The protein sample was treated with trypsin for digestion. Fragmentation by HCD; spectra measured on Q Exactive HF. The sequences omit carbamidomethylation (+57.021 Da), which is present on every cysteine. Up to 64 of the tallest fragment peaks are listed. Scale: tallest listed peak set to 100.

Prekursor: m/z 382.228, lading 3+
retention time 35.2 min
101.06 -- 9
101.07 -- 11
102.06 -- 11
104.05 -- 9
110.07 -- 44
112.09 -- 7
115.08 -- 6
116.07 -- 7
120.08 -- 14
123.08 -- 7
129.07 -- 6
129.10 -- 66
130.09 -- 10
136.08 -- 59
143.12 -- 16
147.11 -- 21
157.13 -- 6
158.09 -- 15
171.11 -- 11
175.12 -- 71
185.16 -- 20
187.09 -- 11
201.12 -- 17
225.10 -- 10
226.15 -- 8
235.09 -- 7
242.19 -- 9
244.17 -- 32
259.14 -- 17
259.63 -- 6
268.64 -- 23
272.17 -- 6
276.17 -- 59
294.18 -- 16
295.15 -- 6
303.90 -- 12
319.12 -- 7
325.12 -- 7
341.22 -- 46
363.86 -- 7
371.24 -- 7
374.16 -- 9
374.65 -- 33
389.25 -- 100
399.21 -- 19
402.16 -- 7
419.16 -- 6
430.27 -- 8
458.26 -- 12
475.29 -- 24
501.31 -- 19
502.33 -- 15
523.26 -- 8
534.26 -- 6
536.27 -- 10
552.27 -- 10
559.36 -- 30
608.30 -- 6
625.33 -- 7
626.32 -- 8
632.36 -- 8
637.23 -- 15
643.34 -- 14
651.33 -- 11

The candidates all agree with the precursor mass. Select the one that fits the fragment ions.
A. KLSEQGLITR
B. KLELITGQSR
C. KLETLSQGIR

It is A, KLSEQGLITR.

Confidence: 99%
Fragment annotation:
y1: 175.12
y2: 276.17
y3: 389.25
y4: 502.33
y5: 559.36
b2: 242.19
b4: 458.26
b6: 643.34
y1-NH3: 158.09
y2-NH3: 259.14
y3-H2O: 371.24
b6-H2O: 625.33
a4: 430.27
int. SEQG: 402.16
imm(Q): 101.07
imm(E): 102.06
imm(R-NH3): 112.09